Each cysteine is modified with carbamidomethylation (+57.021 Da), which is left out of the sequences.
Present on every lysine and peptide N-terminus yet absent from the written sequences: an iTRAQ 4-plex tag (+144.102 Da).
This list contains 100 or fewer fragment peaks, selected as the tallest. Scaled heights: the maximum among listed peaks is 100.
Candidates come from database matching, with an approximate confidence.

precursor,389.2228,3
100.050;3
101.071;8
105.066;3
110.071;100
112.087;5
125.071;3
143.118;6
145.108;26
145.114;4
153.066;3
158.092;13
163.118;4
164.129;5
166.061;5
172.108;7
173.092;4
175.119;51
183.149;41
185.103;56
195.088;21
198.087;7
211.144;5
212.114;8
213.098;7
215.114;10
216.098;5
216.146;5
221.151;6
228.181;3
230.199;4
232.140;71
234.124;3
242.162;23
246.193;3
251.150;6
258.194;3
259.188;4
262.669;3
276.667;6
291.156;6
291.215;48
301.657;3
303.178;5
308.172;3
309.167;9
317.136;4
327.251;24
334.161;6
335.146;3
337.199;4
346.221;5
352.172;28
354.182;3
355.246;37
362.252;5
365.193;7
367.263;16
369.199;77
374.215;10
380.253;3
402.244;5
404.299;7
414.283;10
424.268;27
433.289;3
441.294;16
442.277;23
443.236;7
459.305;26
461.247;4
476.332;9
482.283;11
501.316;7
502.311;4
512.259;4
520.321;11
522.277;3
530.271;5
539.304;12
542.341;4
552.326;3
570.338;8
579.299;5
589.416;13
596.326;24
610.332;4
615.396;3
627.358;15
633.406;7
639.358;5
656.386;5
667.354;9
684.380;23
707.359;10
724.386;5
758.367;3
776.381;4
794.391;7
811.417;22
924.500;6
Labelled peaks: y1 175.119, y2 232.140, y3 369.199, y3(2+) 185.103, y4 482.283, y5 539.304, y6 596.326, y7 724.386, y8 811.417, y9 924.500, b1 242.162, b2 355.246, b3 442.277, b4 570.338, b5 627.358, b6 684.380, y1-NH3 158.092, y2-NH3 215.114, y3-NH3 352.172, y5-NH3 522.277, y6-NH3 579.299, y7-NH3 707.359, y7-NH3(2+) 354.182, y8-NH3 794.391, b3-H2O 424.268, b4-H2O 552.326, b5-NH3 610.332, b6-NH3 667.354, a2 327.251, a3 414.283, a4 542.341, a6 656.386, int HG 195.088, int SQ-H2O 198.087, int SQ 216.098, int IH 251.150, int GIH 308.172, int GGIH 365.193, imm Q 101.071, imm H 110.071, imm R-NH3 112.087, whole tag 145.108
Peptide matches:
1. PISQGGIHGR (99%)
Chemical formula: C47[13C]3H84N17[15N]O14; Calculated monoisotopic mass: 1164.6485 Da; Precursor mass error: -1.7 ppm; Cleavages seen: 9 of 9; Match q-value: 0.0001; Source protein: Glutamate dehydrogenase 1, mitochondrial (Glud1, P26443); Residues: 259-268; Organism: Mus musculus; Order not shown by the fragments: none

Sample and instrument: Source organism: Mus musculus. Conditions of this sample: material: sperm; itraq mix: Cmtm4 knockout and wild type. The enzyme used for digestion was trypsin. Instrument for these spectra: Q Exactive.